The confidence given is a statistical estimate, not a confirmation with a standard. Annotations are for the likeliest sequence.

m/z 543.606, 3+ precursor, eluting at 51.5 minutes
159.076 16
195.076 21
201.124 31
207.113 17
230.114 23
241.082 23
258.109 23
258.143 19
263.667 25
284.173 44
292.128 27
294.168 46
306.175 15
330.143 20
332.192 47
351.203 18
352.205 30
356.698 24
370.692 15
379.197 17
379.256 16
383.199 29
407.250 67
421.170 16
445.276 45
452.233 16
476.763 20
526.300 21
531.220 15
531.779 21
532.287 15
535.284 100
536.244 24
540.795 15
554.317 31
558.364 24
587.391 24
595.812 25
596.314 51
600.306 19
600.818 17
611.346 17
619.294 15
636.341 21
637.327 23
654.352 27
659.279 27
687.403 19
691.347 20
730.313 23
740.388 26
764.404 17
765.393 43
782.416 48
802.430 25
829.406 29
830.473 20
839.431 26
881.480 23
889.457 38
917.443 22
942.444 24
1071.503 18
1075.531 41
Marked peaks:
y3++	207.113
a2	230.114
b2-NH3	241.082
b2	258.109
y2	284.173
y6-NH3++	383.199
b3	421.170
y8++	476.763
y4	526.300
b4-H2O	531.220
y9-H2O++	531.779
y9-NH3++	532.287
y9++	540.795
y10-H2O++	595.812
y10-NH3++	596.314
y5-H2O	636.341
y5-NH3	637.327
y5	654.352
b5-H2O	659.279
b6-H2O	730.313
y6-H2O	764.404
y6-NH3	765.393
y6	782.416
y7	881.480
Leading candidate: QEYQQAVQQLEHK
Confidence: almost certain
Other candidates: none in contention
Modifications: none
Bonds covered: 10 of 12
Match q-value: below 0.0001
Neutral mass: 1627.796 Da

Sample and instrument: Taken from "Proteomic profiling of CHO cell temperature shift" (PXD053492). This one is from Cricetulus griseus. Conditions of this sample: strain: CHO-K1 (monoclonal antibody producing); material: cells; medium: SFM-II; treatment: 37 °C (no shift). Digestion enzyme: trypsin. Instrument = Orbitrap Eclipse; fragmentation = HCD.